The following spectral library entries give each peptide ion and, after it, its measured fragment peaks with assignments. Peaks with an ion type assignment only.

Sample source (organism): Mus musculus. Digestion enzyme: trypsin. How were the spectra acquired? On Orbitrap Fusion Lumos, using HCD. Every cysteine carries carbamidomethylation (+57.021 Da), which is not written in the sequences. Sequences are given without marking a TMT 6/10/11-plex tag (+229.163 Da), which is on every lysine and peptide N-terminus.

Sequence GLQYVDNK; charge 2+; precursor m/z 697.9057
1108.619 : 5 "y7"
1019.535 : 11 "b7"
995.538 : 7 "y6"
978.508 : 6 "y6-NH3"
905.491 : 57 "b6"
867.476 : 18 "y5"
790.465 : 21 "b5"
762.469 : 9 "a5"
704.413 : 18 "y4"
691.397 : 37 "b4"
689.392 : 9 "precursor-NH3²⁺"
688.901 : 4 "precursor-H2O²⁺"
663.401 : 18 "a4"
605.344 : 29 "y3"
528.333 : 46 "b3"
500.340 : 11 "a3"
490.318 : 64 "y2"
473.291 : 6 "y2-NH3"
400.275 : 31 "b2"
376.275 : 26 "y1"
372.281 : 26 "a2"
287.191 : 27 "b1"
259.196 : 6 "a1"
242.150 : 3 "internal LQ"
230.170 : 100 "cleaved tag"
ID confidence: 99%

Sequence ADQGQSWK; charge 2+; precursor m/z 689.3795
1077.547 : 10 "y7"
1002.484 : 4 "b7"
974.489 : 7 "a7"
962.523 : 13 "y6"
945.501 : 5 "y6-NH3"
834.467 : 11 "y5"
816.404 : 12 "b6"
798.395 : 6 "b6-H2O"
788.411 : 5 "a6"
777.449 : 4 "y4"
729.371 : 14 "b5"
701.379 : 8 "a5"
680.867 : 4 "precursor-NH3²⁺"
649.386 : 19 "y3"
601.314 : 7 "b4"
573.320 : 3 "a4"
562.355 : 11 "y2"
544.292 : 14 "b3"
516.299 : 6 "a3"
416.233 : 36 "b2"
376.275 : 48 "y1"
301.207 : 11 "b1"
273.212 : 11 "a1"
230.170 : 100 "cleaved tag"
ID confidence: 99%

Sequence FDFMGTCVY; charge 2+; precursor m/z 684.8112
1088.473 : 3 "b7"
1070.468 : 2 "b7-H2O"
1060.479 : 12 "a7"
928.442 : 9 "b6"
910.432 : 27 "b6-H2O"
900.447 : 13 "a6"
827.395 : 37 "b5"
799.402 : 2 "a5"
770.374 : 45 "b4"
742.379 : 10 "a4"
639.333 : 100 "b3"
611.339 : 14 "a3"
492.265 : 70 "b2"
377.238 : 9 "b1"
349.243 : 5 "a1"
281.149 : 4 "y2"
260.106 : 2 "internal CV"
232.111 : 10 "internal CV-CO"
230.170 : 13 "cleaved tag"
182.081 : 8 "y1"
159.076 : 2 "internal GT"
141.066 : 2 "internal GT-H2O"
136.076 : 5 "imm. Y"
133.043 : 10 "imm. C(cam)"
120.081 : 3 "imm. F"
104.053 : 2 "imm. M"
ID confidence: 99%

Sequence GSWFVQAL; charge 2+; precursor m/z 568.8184
934.496 : 5 "b6"
906.503 : 2 "a6"
806.439 : 22 "b5"
778.444 : 9 "a5"
707.370 : 100 "b4"
689.359 : 1 "b4-H2O"
679.375 : 39 "a4"
560.302 : 59 "b3"
542.292 : 4 "b3-H2O"
532.308 : 18 "a3"
374.223 : 17 "b2"
346.228 : 3 "a2"
313.186 : 7 "y3-H2O"
287.191 : 3 "b1"
230.170 : 8 "cleaved tag"
228.134 : 6 "internal VQ"
203.139 : 9 "y2"
200.102 : 2 "internal QA"
185.128 : 1 "y2-H2O"
172.108 : 3 "internal QA-CO"
159.091 : 2 "imm. W"
132.102 : 7 "y1"
120.081 : 7 "imm. F"
ID confidence: 99%

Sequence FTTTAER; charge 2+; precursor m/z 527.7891
880.464 : 18 "b6"
852.467 : 11 "a6"
751.418 : 30 "b5"
733.407 : 14 "b5-H2O"
723.425 : 13 "a5"
680.381 : 43 "b4"
678.340 : 30 "y6"
662.368 : 13 "b4-H2O"
652.384 : 8 "a4"
579.333 : 28 "b3"
577.292 : 10 "y5"
561.322 : 8 "b3-H2O"
518.784 : 14 "precursor-H2O²⁺"
478.287 : 13 "b2"
476.246 : 7 "y4"
377.239 : 24 "b1"
358.171 : 8 "y3-NH3"
349.242 : 10 "a1"
304.161 : 10 "y2"
287.135 : 17 "y2-NH3"
230.170 : 81 "cleaved tag"
175.119 : 100 "y1"
158.092 : 14 "y1-NH3"
ID confidence: 99%

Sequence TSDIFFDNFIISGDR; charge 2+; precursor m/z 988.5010
1645.775 : 5 "y14"
1443.724 : 14 "y12"
1330.644 : 8 "y11"
1316.633 : 6 "b9"
1288.641 : 9 "a9"
1183.569 : 5 "y10"
1169.567 : 23 "b8"
1055.522 : 31 "b7"
1036.507 : 6 "y9"
1019.482 : 5 "y9-NH3"
979.491 : 6 "precursor-H2O²⁺"
940.496 : 10 "b6"
921.478 : 51 "y8"
904.453 : 13 "y8-NH3"
807.433 : 5 "y7"
793.428 : 37 "b5"
765.433 : 10 "a5"
646.360 : 40 "b4"
533.276 : 100 "b3"
524.214 : 11 "internal FFDN"
434.199 : 15 "y4"
418.249 : 10 "b2"
417.173 : 11 "y4-NH3"
410.170 : 8 "internal FFD"
390.253 : 6 "a2"
377.146 : 19 "internal FDN"
375.202 : 10 "internal NFI"
331.218 : 16 "b1"
303.223 : 13 "a1"
273.119 : 5 "y2-NH3"
262.118 : 5 "internal NF"
234.123 : 11 "internal NF-CO"
230.170 : 75 "cleaved tag"
230.077 : 6 "internal DN"
227.175 : 5 "internal II"
201.123 : 5 "internal IS"
175.119 : 36 "y1"
158.092 : 7 "y1-NH3"
120.081 : 18 "imm. F"
ID confidence: 99%